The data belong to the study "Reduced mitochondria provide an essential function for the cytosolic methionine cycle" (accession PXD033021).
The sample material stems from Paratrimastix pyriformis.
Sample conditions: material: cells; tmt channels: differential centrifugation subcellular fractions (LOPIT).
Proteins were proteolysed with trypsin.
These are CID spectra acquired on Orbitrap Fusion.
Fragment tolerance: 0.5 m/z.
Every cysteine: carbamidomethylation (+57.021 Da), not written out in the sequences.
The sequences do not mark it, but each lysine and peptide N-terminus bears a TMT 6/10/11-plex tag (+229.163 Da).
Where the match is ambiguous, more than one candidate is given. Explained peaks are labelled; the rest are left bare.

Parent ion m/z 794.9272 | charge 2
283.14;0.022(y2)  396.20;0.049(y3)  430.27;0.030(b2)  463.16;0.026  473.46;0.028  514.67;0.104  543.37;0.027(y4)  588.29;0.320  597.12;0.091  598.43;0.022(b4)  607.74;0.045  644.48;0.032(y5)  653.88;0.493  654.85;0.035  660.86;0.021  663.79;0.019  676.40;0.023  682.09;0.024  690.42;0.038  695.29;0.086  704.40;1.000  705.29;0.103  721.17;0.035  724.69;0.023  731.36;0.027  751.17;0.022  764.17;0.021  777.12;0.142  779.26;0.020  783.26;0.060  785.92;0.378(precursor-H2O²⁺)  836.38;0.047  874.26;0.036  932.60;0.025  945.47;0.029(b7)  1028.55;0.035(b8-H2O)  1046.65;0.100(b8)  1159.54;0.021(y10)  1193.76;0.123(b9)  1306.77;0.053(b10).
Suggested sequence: SLPAEFATFLTY
Reliability: firm
Formula: C74[13C]4H114N13[15N]O21; Matched intensity: 24%; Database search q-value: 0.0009; Measured neutral mass: 1587.840 Da